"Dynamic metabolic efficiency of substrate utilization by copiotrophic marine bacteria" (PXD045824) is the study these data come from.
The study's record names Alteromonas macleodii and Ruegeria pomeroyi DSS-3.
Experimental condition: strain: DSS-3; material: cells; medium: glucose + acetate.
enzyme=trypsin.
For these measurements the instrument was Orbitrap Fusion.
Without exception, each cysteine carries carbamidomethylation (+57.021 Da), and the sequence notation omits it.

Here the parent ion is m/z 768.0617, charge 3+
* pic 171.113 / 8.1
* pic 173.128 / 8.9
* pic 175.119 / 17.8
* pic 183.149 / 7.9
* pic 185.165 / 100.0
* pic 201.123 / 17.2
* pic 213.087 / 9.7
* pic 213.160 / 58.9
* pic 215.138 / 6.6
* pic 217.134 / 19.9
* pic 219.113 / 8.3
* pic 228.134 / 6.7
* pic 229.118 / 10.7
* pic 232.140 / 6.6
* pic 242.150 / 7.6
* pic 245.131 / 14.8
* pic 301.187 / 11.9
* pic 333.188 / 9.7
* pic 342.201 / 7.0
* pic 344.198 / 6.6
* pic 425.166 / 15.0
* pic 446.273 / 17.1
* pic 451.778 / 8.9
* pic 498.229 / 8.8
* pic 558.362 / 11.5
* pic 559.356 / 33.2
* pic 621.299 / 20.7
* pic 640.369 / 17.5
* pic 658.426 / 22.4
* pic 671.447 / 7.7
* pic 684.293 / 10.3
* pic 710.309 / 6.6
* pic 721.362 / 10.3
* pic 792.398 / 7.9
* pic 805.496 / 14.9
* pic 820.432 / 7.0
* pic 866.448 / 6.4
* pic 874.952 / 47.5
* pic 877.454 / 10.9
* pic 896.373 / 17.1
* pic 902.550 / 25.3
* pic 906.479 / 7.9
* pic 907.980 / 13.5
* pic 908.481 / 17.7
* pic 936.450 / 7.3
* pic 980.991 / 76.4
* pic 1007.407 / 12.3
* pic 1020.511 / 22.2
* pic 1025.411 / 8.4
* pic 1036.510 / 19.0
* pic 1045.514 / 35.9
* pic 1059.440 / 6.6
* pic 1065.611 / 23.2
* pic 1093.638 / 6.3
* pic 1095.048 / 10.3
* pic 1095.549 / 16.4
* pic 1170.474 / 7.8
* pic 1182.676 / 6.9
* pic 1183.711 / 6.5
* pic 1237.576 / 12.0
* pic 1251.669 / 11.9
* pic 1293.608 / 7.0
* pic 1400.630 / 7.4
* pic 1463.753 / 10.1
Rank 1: IVEPDERPDADYPFVLITGR
P(correct): 99%
Chemical formula: C104H160N26O33
Intensity explained: 68%
Bonds covered: 15 of 19
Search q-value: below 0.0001
Precursor neutral mass: 2301.163 Da
Residues the ladder does not order: P4-D5, E6-R7, P8-D9, A10-D11
Fragment matches: y1 175.119, a2 185.165, int. VE-28 201.123, int. PD 213.087, b2 213.160, int. IT 215.138, int. PF-28 217.134, int. VE 229.118, y2 232.140, int. PF 245.131, y3 333.188, b3 342.201, int. PFV 344.198, y4 446.273, y8^2 451.778, int. PDER 498.229, y5 559.356, y6 658.426, int. PDERPD 710.309, y7 805.496, y15^2 874.952, y8 902.550, y17^2 980.991, y18-18^2 1036.510, y18^2 1045.514, y9 1065.611, y19^2 1095.048, y19^2 isotope 1095.549, b11 1237.576, y11 1251.669, b12 1400.630, y13 1463.753
Further peaks fit a co-eluting peptide: VDAAQHVALDPPDDALLGAVLAK (3+, m/z 767.08): y6 558.362, y7 671.447, b7 721.362, b8 792.398, b10 1020.511, y12 1182.676